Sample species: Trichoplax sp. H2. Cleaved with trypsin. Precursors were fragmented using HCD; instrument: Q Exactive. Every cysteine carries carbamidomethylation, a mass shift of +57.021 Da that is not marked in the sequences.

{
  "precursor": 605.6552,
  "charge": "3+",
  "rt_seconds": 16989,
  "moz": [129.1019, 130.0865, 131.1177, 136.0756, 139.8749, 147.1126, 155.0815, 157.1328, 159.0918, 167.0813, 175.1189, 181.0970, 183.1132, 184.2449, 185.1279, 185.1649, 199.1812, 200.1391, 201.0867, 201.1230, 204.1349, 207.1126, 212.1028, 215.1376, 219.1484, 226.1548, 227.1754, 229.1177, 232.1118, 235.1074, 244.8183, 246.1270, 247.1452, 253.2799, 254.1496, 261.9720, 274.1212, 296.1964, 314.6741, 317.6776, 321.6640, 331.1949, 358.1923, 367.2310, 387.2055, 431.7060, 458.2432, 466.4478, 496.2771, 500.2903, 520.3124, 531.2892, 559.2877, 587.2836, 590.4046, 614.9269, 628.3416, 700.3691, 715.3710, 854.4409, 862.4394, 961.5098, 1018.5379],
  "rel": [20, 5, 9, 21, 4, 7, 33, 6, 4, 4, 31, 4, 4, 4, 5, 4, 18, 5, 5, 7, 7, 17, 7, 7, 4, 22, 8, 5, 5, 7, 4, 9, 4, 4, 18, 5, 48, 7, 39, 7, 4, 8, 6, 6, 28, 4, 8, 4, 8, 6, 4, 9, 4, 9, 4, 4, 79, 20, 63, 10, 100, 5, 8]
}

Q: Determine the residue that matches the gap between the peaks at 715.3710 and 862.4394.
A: The residue mass of phenylalanine (F) is 147.0684, which matches the gap of 147.0684.

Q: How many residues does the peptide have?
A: The peptide has 16 residues.

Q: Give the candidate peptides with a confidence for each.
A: LCILAEPGVFSPNIER - 99%

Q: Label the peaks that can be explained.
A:
m/z 155.08: PG internal
m/z 157.13: LA-CO internal
m/z 175.12: y1
m/z 185.13: LA internal
m/z 199.18: IL-CO internal
m/z 201.09: AE internal
m/z 207.11: FS-CO internal
m/z 212.10: PN internal
m/z 219.15: VF-CO internal
m/z 227.18: IL internal
m/z 235.11: FS internal
m/z 246.13: a2
m/z 247.15: VF internal
m/z 254.15: PGV internal
m/z 274.12: b2
m/z 314.67: y5++
m/z 358.19: y6++
m/z 387.21: b3
m/z 458.24: CILA internal
m/z 500.29: b4
m/z 531.29: y4
m/z 628.34: y5
m/z 700.37: b6
m/z 715.37: y6
m/z 854.44: b8
m/z 862.44: y7
m/z 961.51: y8
m/z 1018.54: y9

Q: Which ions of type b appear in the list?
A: b2, b3, b4, b6 and b8.

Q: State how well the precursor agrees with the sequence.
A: Since the calculated m/z is 605.6538, the error works out to +2.3 ppm.